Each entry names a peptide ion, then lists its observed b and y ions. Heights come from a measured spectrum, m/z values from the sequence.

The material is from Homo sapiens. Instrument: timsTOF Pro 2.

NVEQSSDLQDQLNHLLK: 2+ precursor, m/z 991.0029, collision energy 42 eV
(471.220,308) b(4),
(510.340,300) y(4),
(624.383,366) y(5),
(865.525,616) y(7),
(873.395,999) b(8),
(980.552,566) y(8),
(1108.611,741) y(9),
(1423.754,375) y(12)

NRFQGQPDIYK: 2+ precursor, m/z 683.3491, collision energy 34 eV
(310.176,524) y(2),
(423.260,810) y(3),
(635.340,999) y(5),
(731.358,370) b(6),
(943.438,307) b(8),
(1056.522,412) b(9),
(1219.585,440) b(10)

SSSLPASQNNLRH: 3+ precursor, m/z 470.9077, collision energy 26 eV
(262.103,12) b(3),
(312.178,153) y(2),
(375.187,118) b(4),
(391.207,105) y(6)^2,
(434.723,111) y(7)^2,
(470.241,255) y(8)^2,
(518.768,999) y(9)^2,
(539.305,118) y(4),
(543.277,102) b(6),
(575.310,226) y(10)^2,
(618.826,156) y(11)^2,
(628.323,47) b(12)^2,
(653.348,129) y(5),
(662.342,234) y(12)^2,
(758.368,110) b(8),
(781.406,113) y(6),
(868.438,133) y(7),
(939.476,174) y(8),
(1036.528,114) y(9)

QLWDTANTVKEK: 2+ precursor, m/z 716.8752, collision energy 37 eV
(242.150,548) b(2),
(276.155,826) y(2),
(404.250,601) y(3),
(428.229,285) b(3),
(503.319,729) y(4),
(543.256,781) b(4),
(604.366,909) y(5),
(644.304,841) b(5),
(718.409,398) y(6),
(789.446,203) y(7),
(890.494,518) y(8),
(930.432,300) b(8),
(1005.521,999) y(9),
(1029.500,406) b(9),
(1157.595,946) b(10),
(1191.600,646) y(10),
(1304.684,646) y(11)

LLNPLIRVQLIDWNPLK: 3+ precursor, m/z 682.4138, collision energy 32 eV
(227.175,155) b(2),
(260.197,147) y(2),
(341.218,252) b(3),
(357.250,204) y(3),
(410.774,207) b(7)^2,
(438.271,147) b(4),
(471.293,147) y(4),
(499.787,191) y(8)^2,
(524.337,121) b(9)^2,
(551.355,99) b(5),
(580.879,148) b(10)^2,
(613.351,220) y(10)^2,
(657.372,167) y(5),
(691.401,182) y(11)^2,
(747.943,147) y(12)^2,
(772.399,196) y(6),
(804.485,129) y(13)^2,
(820.540,108) b(7),
(844.996,104) b(14)^2,
(853.012,999) y(14)^2,
(885.483,127) y(7),
(910.033,339) y(15)^2,
(966.575,148) y(16)^2,
(998.567,91) y(8),
(1047.667,113) b(9),
(1126.625,104) y(9),
(1225.694,104) y(10)

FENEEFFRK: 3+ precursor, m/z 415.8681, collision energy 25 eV
(277.118,145) b(2),
(299.179,389) y(4)^2,
(303.214,199) y(2),
(363.700,372) y(5)^2,
(391.161,210) b(3),
(428.222,350) y(6)^2,
(450.282,999) y(3),
(485.243,372) y(7)^2,
(520.204,406) b(4),
(549.764,367) y(8)^2,
(597.351,660) y(4),
(649.246,174) b(5),
(726.393,442) y(5),
(855.436,694) y(6),
(969.479,274) y(7)

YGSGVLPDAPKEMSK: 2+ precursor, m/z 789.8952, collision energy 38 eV
(308.124,254) b(3),
(365.146,401) b(4),
(365.185,394) y(3),
(464.214,340) b(5),
(494.228,347) y(4),
(577.298,369) b(6),
(622.323,244) y(5),
(674.351,251) b(7),
(719.376,208) y(6),
(789.378,244) b(8),
(790.413,999) y(7),
(860.415,315) b(9),
(905.440,186) y(8),
(1002.492,398) y(9),
(1115.577,269) y(10),
(1345.646,36) b(13)

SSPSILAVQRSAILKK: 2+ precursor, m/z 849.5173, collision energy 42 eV
(388.292,999) y(3),
(501.376,552) y(4),
(659.445,913) y(6),
(755.430,105) b(8),
(1226.794,704) y(11),
(1310.743,428) b(13),
(1423.827,504) b(14)

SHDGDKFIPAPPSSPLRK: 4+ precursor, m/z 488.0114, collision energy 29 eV
(257.179,999) y(4)^2,
(340.125,738) b(3),
(392.737,662) y(7)^2,
(394.172,452) b(7)^2,
(416.298,522) y(3),
(441.264,622) y(8)^2,
(450.714,683) b(8)^2,
(499.241,693) b(9)^2,
(512.174,547) b(5),
(513.351,391) y(4),
(525.309,467) y(10)^2,
(534.759,673) b(10)^2,
(583.285,658) b(11)^2,
(600.383,371) y(5),
(640.269,417) b(6),
(687.415,788) y(6),
(784.468,251) y(7),
(787.337,894) b(7),
(881.520,502) y(8),
(900.421,412) b(8),
(1068.511,291) b(10)

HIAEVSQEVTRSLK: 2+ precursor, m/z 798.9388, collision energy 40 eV
(251.150,905) b(2),
(322.187,929) b(3),
(451.230,999) b(4),
(503.330,203) y(4),
(550.298,656) b(5),
(604.378,515) y(5),
(703.446,187) y(6),
(832.489,687) y(7),
(894.432,468) b(8),
(960.547,687) y(8),
(993.500,671) b(9),
(1047.579,336) y(9),
(1146.648,554) y(10),
(1275.690,624) y(11),
(1346.727,398) y(12)

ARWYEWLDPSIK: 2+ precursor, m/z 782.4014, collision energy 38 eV
(260.197,642) y(2),
(347.229,476) y(3),
(444.282,704) y(4),
(559.309,404) y(5),
(672.393,238) y(6),
(706.331,295) b(5),
(858.472,147) y(7),
(892.410,124) b(6),
(987.515,361) y(8),
(1005.494,352) b(7),
(1120.521,999) b(8),
(1217.574,105) b(9),
(1417.690,352) b(11)